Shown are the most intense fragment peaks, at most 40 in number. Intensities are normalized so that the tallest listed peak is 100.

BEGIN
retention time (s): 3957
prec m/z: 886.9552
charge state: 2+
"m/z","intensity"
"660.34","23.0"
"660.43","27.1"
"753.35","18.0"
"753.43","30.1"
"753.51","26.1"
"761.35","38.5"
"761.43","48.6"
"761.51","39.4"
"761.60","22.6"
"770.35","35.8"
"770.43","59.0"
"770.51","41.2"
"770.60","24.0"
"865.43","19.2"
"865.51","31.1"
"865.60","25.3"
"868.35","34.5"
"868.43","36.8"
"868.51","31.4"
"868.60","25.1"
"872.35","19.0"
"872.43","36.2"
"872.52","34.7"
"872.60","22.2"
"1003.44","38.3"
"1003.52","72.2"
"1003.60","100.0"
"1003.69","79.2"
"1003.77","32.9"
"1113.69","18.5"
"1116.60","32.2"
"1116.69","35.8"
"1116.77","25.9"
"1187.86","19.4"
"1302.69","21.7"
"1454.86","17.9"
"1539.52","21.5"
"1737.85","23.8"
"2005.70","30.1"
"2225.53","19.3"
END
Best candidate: AINATDALIETNQVD[Carbamidomethyl]K
Conf.: 35%
Neutral mass: 1771.896 Da
Labelled peaks: 660.43: y5, 753.43: b8-NH3, 761.43: y6, 770.43: b8, 865.51: b9-H2O, 872.60: y7-H2O, 1003.60: y8, 1113.69: b11, 1116.69: y9, 1187.86: y10, 1302.69: y11, 1454.86: b14

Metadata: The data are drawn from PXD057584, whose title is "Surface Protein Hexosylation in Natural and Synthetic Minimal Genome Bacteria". The study's record names Mycoplasmoides genitalium G37 and Mycoplasma mycoides subsp. capri str. GM12. The study tests whether the surface protein hexosylation system, which uses hexoses cleaved from exogenous oligosaccharides, is conserved in minimal-genome mycoplasmas, including the synthetic minimal bacterium JCVI-Syn3A. Membrane-enriched proteins were digested and analysed by LC-MS/MS to find hexosylated peptides and sites. Conditions of this sample: strain: JCVI-Syn3A; material: membrane-enriched cell fraction; genotype: synthetic minimal genome; medium: SP4 medium with 3 mg/mL maltose; time: stationary phase; extract: trypsin/Lys-C digest, C18 cleanup. The protease used was trypsin. Tandem mass spectra were obtained on LTQ Orbitrap Velos Pro. Fragment masses are of low resolution, good to about 0.5 m/z.